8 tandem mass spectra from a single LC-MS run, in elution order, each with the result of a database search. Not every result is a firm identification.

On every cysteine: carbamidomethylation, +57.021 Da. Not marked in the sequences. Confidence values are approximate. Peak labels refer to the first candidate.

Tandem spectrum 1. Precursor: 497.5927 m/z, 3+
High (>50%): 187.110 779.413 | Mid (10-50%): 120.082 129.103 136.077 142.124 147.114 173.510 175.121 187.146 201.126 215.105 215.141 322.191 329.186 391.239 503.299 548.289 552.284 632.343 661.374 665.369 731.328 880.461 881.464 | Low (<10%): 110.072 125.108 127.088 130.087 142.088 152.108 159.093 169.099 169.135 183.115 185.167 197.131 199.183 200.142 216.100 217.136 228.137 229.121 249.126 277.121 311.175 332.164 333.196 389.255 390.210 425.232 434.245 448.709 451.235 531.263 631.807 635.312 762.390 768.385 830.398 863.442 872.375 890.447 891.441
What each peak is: y1+ (147.114) | y2+ (333.196) | y3+ (434.245) | y4+ (548.289) | y5+ (661.374) | b7+ (731.328) | b8+ (830.398) | y1-H2O+ (129.103) | y1-NH3+ (130.087) | y4-NH3+ (531.263) | imm W (159.093)
What it could be:
1. KVDEGSDVLNTWK, 90%
Calculated monoisotopic mass: 1489.7413 Da
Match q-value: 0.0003
Protein's organism: Saccharomyces cerevisiae
Order not shown by the fragments: K1-D7

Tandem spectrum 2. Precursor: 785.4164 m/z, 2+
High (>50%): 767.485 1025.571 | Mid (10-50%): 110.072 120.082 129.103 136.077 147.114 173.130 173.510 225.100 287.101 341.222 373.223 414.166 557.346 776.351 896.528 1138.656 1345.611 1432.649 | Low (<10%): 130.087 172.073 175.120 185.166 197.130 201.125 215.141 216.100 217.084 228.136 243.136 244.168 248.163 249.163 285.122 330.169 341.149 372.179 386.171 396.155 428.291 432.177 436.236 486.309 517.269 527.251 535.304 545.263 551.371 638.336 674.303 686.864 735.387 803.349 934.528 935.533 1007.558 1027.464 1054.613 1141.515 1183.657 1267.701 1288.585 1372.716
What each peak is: y3+ (373.223) | y4+ (486.309) | y5+ (557.346) | y7+ (767.485) | y8+ (896.528) | y9+ (1025.571) | y10+ (1138.656) | y11+ (1267.701) | b3+ (216.100) | b5+ (432.177) | b6+ (545.263) | b7+ (674.303) | b8+ (803.349) | y9-H2O+ (1007.558) | b4-H2O+ (285.122) | b5-H2O+ (414.166) | b6-H2O+ (527.251) | a6+ (517.269) | int(EL-CO) (215.141) | int(SE) (217.084) | int(EL) (243.136) | int(SEL) (330.169) | int(ELE) (372.179) | int(PIAIR) (551.371)
What it could be:
1. AGSSELEEPIAIRPT, 99%
Calculated monoisotopic mass: 1568.8046 Da
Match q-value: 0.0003
Protein's organism: Saccharomyces cerevisiae
Order not shown by the fragments: A1-S3, P9-I10, R13-T15

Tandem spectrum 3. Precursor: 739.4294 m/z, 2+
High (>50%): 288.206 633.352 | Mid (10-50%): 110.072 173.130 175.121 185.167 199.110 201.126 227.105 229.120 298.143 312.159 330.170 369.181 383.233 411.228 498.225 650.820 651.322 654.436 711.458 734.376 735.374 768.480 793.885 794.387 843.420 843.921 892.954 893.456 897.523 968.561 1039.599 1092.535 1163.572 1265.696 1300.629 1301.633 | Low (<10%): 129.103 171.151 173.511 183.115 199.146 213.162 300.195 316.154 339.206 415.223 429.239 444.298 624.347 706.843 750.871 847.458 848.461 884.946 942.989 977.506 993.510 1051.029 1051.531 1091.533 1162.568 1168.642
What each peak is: y1+ (175.121) | y4+ (444.298) | y6+ (654.436) | y7+ (711.458) | y8+ (768.480) | y9+ (897.523) | y10+ (968.561) | y11+ (1039.599) | y12+ (1168.642) | y13+ (1265.696) | y13++ (633.352) | b2+ (213.162) | y13-H2O++ (624.347) | a2+ (185.167) | int(PEA) (298.143) | int(PEAA) (369.181) | int(PEAAE) (498.225)
What it could be:
1. IVPEAAEGGPIGLVR, 99%
Calculated monoisotopic mass: 1476.8300 Da
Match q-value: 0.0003
Protein's organism: Saccharomyces cerevisiae
Order not shown by the fragments: I1-V2, P10-I11, G12-V14

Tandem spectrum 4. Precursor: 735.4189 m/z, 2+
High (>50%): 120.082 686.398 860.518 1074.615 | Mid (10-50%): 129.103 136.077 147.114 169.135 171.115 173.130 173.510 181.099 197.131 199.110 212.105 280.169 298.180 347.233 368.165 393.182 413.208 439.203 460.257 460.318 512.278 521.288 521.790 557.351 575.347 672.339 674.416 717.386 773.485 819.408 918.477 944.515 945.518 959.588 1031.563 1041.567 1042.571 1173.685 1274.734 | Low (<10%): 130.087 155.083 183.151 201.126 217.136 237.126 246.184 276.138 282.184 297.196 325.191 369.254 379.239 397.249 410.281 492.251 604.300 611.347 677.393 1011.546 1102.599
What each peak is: y1+ (147.114) | y2+ (246.184) | y5+ (604.300) | y6+ (717.386) | y9+ (944.515) | y10+ (1041.567) | y10++ (521.288) | b3+ (282.184) | y1-H2O+ (129.103) | y1-NH3+ (130.087) | y10-H2O++ (512.278) | a2+ (183.151) | imm F (120.082) | y9+ M+1 (945.518)
What it could be:
1. PIAFPGGLLEDNVK, 75%

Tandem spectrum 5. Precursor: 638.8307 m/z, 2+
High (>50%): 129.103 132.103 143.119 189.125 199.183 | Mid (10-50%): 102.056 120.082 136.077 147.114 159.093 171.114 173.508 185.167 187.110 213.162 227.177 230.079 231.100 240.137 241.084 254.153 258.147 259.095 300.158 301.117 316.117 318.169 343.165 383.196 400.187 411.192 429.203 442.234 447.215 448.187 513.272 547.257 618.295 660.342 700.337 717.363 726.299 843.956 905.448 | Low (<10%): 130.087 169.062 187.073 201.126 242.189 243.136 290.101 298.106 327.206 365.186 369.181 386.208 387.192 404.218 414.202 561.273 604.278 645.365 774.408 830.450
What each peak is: y1+ (132.103) | y2+ (189.125) | y3+ (318.169) | y4+ (447.215) | b2+ (213.162) | b3+ (327.206) | b4+ (442.234) | b5+ (513.272) | b6+ (660.342) | b7+ (717.363) | b8+ (830.450) | y2-H2O+ (171.114) | y3-H2O+ (300.158) | y4-H2O+ (429.203) | b7-NH3+ (700.337) | a2+ (185.167) | int(EEG-H2O) (298.106) | int(NDA) (301.117) | int(EEG) (316.117) | int(IND) (343.165) | int(INDA) (414.202) | int(NDAF) (448.187) | imm E (102.056) | imm F (120.082)
What it could be:
1. VINDAFGIEEGL, 99%
Calculated monoisotopic mass: 1275.6347 Da
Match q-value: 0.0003
Order not shown by the fragments: V1-I2

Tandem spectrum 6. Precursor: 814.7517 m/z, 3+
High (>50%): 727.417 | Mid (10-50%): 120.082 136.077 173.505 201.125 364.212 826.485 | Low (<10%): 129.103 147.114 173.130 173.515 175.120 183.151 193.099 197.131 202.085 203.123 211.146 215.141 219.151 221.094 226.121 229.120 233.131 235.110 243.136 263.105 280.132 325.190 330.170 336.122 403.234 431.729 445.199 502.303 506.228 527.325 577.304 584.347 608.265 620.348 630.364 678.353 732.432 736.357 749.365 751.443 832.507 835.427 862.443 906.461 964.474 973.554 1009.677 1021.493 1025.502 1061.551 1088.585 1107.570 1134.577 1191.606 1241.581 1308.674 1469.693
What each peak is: y1+ (175.120) | y3+ (403.234) | y4+ (502.303) | y5+ (630.364) | y6+ (727.417) | y6++ (364.212) | y7+ (826.485) | y8+ (973.554) | y9+ (1088.585) | y11+ (1308.674) | y19++ (1107.570) | b2+ (229.120) | b3+ (330.170) | b4+ (445.199) | b5+ (608.265) | b6+ (736.357) | b7+ (835.427) | b8+ (964.474) | b9+ (1021.493) | b10+ (1134.577) | b11+ (1191.606) | b13+ (1469.693) | a2+ (201.125) | int(GY-CO) (193.099) | int(VP) (197.131) | int(IT) (215.141) | int(GY) (221.094) | int(PQ) (226.121) | int(DF-CO) (235.110) | int(DF) (263.105) | int(VPQ) (325.190) | int(GYD) (336.122) | imm F (120.082) | imm Y (136.077)
What it could be:
1. DITDYKVEGIGYDFVPQVLDR, 99%
Calculated monoisotopic mass: 2441.2115 Da
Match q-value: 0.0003
Protein's organism: Saccharomyces cerevisiae
Order not shown by the fragments: D1-I2, L19-D20

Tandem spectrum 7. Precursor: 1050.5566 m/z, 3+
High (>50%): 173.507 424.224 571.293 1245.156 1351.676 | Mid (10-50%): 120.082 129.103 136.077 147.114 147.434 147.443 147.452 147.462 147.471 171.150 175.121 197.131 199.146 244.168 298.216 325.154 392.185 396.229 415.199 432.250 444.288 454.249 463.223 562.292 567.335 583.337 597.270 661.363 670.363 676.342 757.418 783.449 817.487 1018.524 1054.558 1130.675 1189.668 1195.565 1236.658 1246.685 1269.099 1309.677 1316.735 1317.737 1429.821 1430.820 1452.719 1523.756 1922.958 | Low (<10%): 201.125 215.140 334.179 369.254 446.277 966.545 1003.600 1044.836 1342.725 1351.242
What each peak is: y1+ (175.121) | y4+ (446.277) | y5+ (583.337) | y12+ (1351.676) | y12++ (676.342) | y13+ (1452.719) | y14+ (1523.756) | y24++ (1245.156) | y25++ (1309.677) | b2+ (199.146) | b3+ (298.216) | b4+ (369.254) | b6+ (661.363) | a2+ (171.150) | int(VAY) (334.179) | int(PVWA) (454.249) | int(VAYE) (463.223) | int(PVWAI) (567.335) | imm Y (136.077)
What it could be:
1. VVVAYEPVWAIGTGLAATPEDAQDIHASIR, 90%
Calculated monoisotopic mass: 3148.6193 Da
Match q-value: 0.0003
Protein's organism: Saccharomyces cerevisiae
Order not shown by the fragments: P7-A16, P19-I25, A27-I29

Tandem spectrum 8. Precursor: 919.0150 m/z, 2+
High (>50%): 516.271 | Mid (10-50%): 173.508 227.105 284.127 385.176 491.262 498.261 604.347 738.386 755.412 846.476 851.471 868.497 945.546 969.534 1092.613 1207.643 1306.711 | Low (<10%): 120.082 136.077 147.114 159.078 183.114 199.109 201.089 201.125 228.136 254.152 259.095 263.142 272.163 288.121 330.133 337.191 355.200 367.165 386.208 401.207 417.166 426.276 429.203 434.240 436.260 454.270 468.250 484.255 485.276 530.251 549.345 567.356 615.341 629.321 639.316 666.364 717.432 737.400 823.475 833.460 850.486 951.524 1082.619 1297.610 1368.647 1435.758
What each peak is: y5+ (516.271) | y6+ (615.341) | y10+ (969.534) | y11+ (1082.619) | b2+ (159.078) | b3+ (272.163) | b4+ (386.208) | b5+ (485.276) | b8+ (755.412) | b9+ (868.497) | y4-H2O+ (401.207) | y5-H2O+ (498.261) | y10-H2O+ (951.524) | b3-H2O+ (254.152) | b5-NH3+ (468.250) | b7-NH3+ (639.316) | b8-H2O+ (737.400) | b8-NH3+ (738.386) | b9-H2O+ (850.486) | b9-NH3+ (851.471) | int(SL-H2O) (183.114) | int(PE-CO) (199.109) | int(SL) (201.125) | int(PE) (227.105) | int(LN) (228.136) | int(PEG) (284.127) | int(EGT) (288.121) | int(PLGS) (355.200) | int(PEGT) (385.176) | int(PLGSV) (454.270)
What it could be:
1. ASLNVGNVLPLGSVPEGTI, 90%
Calculated monoisotopic mass: 1835.9993 Da
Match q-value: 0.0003
Protein's organism: Saccharomyces cerevisiae
Order not shown by the fragments: A1-S2, G6-V8, P10-S13, P15-I19

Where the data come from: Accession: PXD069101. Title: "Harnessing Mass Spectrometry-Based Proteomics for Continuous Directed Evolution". The sample derives from Saccharomyces cerevisiae. Conditions of this sample: method: nano C18 LC, Orbitrap Fusion DDA, label-free. The protease here was trypsin. Fragmented by HCD.